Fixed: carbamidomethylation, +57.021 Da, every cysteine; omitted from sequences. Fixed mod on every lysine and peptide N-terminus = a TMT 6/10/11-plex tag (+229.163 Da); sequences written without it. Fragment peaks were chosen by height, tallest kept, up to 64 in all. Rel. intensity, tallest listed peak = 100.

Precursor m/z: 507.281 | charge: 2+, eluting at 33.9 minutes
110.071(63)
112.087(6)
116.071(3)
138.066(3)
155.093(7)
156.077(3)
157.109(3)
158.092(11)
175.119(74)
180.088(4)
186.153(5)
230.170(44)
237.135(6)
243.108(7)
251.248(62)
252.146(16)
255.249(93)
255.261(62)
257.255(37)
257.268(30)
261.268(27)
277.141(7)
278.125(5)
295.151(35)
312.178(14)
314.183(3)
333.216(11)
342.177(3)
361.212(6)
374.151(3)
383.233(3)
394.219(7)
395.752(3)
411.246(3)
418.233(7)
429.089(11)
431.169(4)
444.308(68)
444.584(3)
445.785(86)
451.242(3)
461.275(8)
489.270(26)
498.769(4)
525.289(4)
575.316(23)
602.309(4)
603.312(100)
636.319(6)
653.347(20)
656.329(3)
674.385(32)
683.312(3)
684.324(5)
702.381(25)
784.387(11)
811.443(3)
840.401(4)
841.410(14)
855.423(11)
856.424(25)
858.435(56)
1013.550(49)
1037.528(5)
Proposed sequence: MGANVHR (confident)
Modified residues: only the fixed ones
Cleavages seen: 6 of 6
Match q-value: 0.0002
Source protein: Alanine--glyoxylate aminotransferase (A0A3Q2FHK7)
Protein's organism: Cyprinodon variegatus
Stretches of unproven order: none
Assignments: 175.119 y1, 312.178 y2, 411.246 y3, 525.289 y4, 653.347 y6, 361.212 b1, 418.233 b2, 489.270 b3, 603.312 b4, 702.381 b5, 157.109 y1-H2O, 158.092 y1-NH3, 295.151 y2-NH3, 394.219 y3-NH3, 636.319 y6-NH3, 333.216 a1, 461.275 a3, 575.316 a4, 674.385 a5, 498.769 p-NH3++, 1013.550 p, 243.108 internal GAN, 342.177 internal GANV, 110.071 Imm-H, 112.087 Imm-R-NH3, 230.170 whole tag

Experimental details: Biological source: Cyprinodon variegatus. Experimental condition: run type: fraction series; material: liver; sex: male; TMT mix: 5 ethinyl estradiol 100 ng/L pools and 5 solvent control (DMSO) pools; time: 7 days exposure. Digestion enzyme: trypsin. Instrument = LTQ Orbitrap Elite.